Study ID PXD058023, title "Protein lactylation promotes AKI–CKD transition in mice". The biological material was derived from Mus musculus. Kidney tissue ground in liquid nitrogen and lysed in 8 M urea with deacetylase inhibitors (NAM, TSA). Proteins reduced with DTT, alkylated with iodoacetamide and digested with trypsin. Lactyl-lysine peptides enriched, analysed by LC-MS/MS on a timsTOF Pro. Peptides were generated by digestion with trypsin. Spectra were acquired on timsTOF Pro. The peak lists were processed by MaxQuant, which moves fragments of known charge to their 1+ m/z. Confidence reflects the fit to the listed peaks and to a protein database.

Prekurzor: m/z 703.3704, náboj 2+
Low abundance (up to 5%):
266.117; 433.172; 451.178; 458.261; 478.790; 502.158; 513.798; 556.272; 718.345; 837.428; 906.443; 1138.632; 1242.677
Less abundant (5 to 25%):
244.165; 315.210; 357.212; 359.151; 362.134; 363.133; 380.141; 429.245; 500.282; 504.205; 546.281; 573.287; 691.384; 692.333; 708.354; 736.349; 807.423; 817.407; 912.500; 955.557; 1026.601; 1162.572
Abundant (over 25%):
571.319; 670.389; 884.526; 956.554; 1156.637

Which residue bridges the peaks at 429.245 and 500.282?
The residue matching the gap of 71.037 is alanine (A), residue mass 71.037.

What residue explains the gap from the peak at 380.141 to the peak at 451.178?
The gap equals 71.037 and corresponds to alanine (A), which has a residue mass of 71.037.

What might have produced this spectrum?
YSEAAK(hib)VAANAPK
Reliability: 90%

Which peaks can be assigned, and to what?
670.389 -> y7, 884.526 -> y8, 571.319 -> y6, 956.554 -> y9 isotope, 955.557 -> y9, 1026.601 -> y10, 573.287 -> b11-NH3++, 380.141 -> b3, 500.282 -> y5, 429.245 -> y4, 708.354 -> a6, 1162.572 -> b11, 357.212 -> internal-AAK(hib), 362.134 -> b3-H2O, 736.349 -> b6, 817.407 -> b7-H2O, 244.165 -> y2, 504.205 -> b5-H2O, 546.281 -> b10++, 513.798 -> y10++, 718.345 -> b6-H2O, 1138.632 -> y11-NH3, 1242.677 -> y12, 906.443 -> b8, 451.178 -> b4, 433.172 -> b4-H2O

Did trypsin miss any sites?
The peptide contains none.

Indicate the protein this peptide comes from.
Clathrin heavy chain 1 (Cltc, Q68FD5), residues 377 to 389 (other genes whose proteins hold it: 1).

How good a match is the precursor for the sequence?
The calculated value is m/z 703.3697, and the resulting error is +1.0 ppm.